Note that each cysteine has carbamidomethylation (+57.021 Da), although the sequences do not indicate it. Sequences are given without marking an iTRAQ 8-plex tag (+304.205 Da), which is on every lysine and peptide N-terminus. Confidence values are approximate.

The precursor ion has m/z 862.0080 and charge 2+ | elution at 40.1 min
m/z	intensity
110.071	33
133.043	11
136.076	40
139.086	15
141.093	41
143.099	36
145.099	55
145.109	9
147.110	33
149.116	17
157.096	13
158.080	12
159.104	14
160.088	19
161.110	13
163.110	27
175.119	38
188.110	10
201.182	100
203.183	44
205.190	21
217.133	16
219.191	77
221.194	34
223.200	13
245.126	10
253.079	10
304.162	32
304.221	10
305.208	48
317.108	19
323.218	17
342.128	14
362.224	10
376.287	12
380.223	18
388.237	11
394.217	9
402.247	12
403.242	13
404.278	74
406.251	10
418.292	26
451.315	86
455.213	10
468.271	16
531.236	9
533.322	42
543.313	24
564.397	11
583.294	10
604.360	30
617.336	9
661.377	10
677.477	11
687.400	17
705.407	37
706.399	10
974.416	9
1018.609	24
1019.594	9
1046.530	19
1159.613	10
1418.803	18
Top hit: VEATPEDLIK - 0.99
Mods: only the fixed ones; Formula: C63[13C]14H131N17[15N]2O24; Calculated monoisotopic mass: 1722.0025 Da; Precursor mass error: -0.6 ppm; Measured neutral mass: 1722.001 Da
Marked peaks:
mz,ion
451.315,y1
564.397,y2
677.477,y3
1018.609,y6
404.278,b1
533.322,b2
604.360,b3
705.407,b4
1046.530,b7
1159.613,b8
687.400,b4-H2O
376.287,a1
342.128,internal-PED
455.213,internal-PEDL

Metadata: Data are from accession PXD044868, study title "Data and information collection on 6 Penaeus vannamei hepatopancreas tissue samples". The sample originates from Penaeus vannamei. Shrimp (Penaeus vannamei) were injected with dsRNA against interferon regulatory factor (PvIRF) or control EGFP dsRNA, then infected with white spot syndrome virus 12 h later. Hepatopancreas was collected 12 h after infection, pooled into three subgroups per group, and profiled by iTRAQ quantitative proteomics. Sample conditions: material: hepatopancreas; treatment: white spot syndrome virus infection; time: 12 h post infection. Protein digestion was performed with trypsin. Note that the instrument was Q Exactive HF.